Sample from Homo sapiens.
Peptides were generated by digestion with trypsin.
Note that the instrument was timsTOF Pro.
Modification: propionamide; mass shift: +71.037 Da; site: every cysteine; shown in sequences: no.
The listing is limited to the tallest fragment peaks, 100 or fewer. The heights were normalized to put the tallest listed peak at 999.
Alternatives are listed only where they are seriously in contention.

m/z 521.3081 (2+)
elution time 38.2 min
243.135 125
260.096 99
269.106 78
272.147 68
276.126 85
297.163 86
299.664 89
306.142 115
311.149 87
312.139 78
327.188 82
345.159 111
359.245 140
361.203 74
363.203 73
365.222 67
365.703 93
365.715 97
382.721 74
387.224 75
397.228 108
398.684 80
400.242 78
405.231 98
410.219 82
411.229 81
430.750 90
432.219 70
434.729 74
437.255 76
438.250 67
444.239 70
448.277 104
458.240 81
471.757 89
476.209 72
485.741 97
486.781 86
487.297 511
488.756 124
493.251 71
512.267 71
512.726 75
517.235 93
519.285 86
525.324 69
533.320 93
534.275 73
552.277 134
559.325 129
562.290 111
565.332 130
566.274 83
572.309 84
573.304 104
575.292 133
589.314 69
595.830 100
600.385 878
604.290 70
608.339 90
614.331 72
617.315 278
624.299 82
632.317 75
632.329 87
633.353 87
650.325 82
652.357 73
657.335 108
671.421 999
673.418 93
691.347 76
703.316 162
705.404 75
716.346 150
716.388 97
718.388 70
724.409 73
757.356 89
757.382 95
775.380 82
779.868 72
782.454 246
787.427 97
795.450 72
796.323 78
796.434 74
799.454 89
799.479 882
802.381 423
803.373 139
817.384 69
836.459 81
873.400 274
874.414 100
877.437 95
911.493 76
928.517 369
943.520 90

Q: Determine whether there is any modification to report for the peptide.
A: The answer is no.

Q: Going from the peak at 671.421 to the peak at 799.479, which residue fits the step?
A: Delta = 128.058; match: glutamine (Q) (residue mass 128.059).

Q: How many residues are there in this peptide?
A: 9 residues.

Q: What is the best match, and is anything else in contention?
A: LEQALQLAR
Reliability: confident

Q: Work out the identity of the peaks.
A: y3 at 359.245, y4 at 487.297, y5 at 600.385, y6 at 671.421, y7 at 799.479, y7++ at 400.242, y8 at 928.517, b2 at 243.135, y7-NH3 at 782.454, y8-NH3 at 911.493

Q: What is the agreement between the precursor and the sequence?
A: Computed m/z 521.3062, giving +3.6 ppm error.

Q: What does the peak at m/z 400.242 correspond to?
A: The identity of the m/z 400.242 peak is y7++: the last 7 residues (QALQLAR), charge 2+.

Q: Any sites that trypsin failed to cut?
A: There are none.

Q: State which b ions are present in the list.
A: b2.